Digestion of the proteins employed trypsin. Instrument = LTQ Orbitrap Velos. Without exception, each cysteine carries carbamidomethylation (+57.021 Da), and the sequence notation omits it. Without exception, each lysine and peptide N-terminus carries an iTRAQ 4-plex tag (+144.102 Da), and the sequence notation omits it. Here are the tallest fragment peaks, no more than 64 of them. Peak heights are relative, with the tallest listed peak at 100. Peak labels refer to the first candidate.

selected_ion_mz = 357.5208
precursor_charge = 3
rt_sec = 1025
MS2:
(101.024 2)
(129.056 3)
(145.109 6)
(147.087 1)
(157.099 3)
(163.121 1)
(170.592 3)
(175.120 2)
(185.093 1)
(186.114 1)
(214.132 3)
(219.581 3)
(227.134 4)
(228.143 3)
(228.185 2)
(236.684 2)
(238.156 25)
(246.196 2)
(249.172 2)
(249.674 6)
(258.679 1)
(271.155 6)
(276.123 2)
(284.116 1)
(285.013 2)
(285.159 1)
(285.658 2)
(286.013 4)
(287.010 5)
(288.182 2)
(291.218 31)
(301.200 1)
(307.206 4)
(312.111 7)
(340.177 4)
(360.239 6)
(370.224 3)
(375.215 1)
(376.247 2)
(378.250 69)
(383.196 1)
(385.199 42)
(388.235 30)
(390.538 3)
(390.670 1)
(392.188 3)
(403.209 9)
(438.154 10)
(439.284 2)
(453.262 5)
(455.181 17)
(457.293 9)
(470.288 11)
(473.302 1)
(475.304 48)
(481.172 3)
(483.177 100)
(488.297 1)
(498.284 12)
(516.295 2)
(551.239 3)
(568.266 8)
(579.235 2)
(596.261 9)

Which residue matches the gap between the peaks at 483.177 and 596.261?
Taking the difference yields 113.084, in agreement with leucine or isoleucine (L/I), residue mass 113.084.

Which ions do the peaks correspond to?
291.218 y1, 378.250 y2, 475.304 y3, 238.156 y3++, 312.111 b1, 483.177 b3, 596.261 b4, 360.239 y2-H2O, 457.293 y3-H2O, 271.155 b2-H3PO4, 385.199 b3-H3PO4, 498.284 b4-H3PO4, 579.235 b4-NH3, 284.116 a1, 455.181 a3, 568.266 a4, 157.099 internal PS-CO, 185.093 internal PS, 285.159 internal GNL, 145.109 cleaved tag

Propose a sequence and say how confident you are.
S(ph)GNLPSK 99%

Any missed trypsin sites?
No.

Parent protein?
Proliferation marker protein Ki-67 (MKI67, P46013), residues 621 to 627.

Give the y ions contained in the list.
y1, y2 and y3.